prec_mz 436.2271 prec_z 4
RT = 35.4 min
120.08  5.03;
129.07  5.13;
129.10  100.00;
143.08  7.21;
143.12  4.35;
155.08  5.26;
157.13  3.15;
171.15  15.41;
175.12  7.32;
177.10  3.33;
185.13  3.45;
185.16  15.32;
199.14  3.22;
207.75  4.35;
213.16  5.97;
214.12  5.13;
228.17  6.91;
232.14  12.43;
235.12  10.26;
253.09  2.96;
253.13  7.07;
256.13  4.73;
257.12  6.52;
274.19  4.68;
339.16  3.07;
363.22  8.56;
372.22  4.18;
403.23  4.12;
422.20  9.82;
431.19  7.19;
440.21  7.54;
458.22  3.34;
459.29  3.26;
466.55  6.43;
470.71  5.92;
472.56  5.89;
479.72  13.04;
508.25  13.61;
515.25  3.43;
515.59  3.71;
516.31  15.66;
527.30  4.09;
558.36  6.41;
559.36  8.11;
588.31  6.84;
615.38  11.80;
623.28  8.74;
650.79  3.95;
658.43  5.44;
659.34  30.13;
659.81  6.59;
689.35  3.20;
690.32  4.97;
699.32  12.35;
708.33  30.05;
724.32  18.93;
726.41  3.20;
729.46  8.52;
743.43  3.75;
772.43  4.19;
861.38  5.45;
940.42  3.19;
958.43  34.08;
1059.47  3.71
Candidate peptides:
#1 VVKPGTTTPHTDFEGR (confidence 99%)
Molecular formula: C76H120N22O25
Share of listed intensity explained: 38%
Cleavages seen: 11 of 15
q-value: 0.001
From protein: Elongation factor Tu (tuf, A0A9R0NR97)
Location: 296-311
Species: Amycolatopsis mediterranei
Neutral mass: 1740.879 Da
Order not fixed by the main ion series: G5-T7, F13-E14
Annotated peaks: 175.12 is y1, 232.14 is y2, 508.25 is y4, 623.28 is y5, 724.32 is y6, 861.38 is y7, 431.19 is y7++, 958.43 is y8, 479.72 is y8++, 1059.47 is y9, 659.81 is y12++, 708.33 is y13++, 472.56 is y13+++, 515.25 is y14+++, 199.14 is b2, 940.42 is y8-H2O, 650.79 is y12-H2O++, 699.32 is y13-H2O++, 171.15 is a2, 256.13 is int. PGT, 458.22 is int. PGTTT, 120.08 is imm. F, 515.59 is y14+++ isotope

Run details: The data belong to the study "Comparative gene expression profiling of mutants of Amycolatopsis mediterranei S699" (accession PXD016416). Sample origin: Amycolatopsis mediterranei S699. The sample: material: cells. The enzyme used for digestion was trypsin. Mass spectrometer: Q Exactive.